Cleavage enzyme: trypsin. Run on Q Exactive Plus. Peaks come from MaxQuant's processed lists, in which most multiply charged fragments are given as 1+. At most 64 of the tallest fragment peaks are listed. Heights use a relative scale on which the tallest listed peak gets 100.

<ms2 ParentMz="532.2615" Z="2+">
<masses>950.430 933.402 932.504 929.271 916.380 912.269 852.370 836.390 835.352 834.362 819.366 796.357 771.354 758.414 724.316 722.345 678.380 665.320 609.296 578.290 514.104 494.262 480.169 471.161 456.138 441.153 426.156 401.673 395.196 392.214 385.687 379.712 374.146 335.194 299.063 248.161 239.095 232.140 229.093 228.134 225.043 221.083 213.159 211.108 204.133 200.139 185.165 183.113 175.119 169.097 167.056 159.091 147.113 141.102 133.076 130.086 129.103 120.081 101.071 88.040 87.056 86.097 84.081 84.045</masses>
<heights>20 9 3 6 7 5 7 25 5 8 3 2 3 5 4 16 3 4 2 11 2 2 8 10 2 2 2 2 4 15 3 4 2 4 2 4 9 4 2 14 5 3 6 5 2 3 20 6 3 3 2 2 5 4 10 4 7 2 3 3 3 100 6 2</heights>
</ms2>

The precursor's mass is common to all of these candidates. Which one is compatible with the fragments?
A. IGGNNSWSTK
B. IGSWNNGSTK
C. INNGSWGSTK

The answer is C.

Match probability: 99%
Fragment annotation: imm(K-17) (84.081) | imm(L/I) (86.097) | imm(N) (87.056) | y1-18 (129.103) | y1-17 (130.086) | y1 (147.113) | imm(W) (159.091) | a2 (200.139) | b2-17 (211.108) | b2 (228.134) | internal NN (229.093) | y2 (248.161) | y3 (335.194) | y4 (392.214) | y5 (578.290) | y6 (665.320) | y7 (722.345) | y8-17 (819.366) | y8 (836.390) | y9-17 (933.402) | y9 (950.430)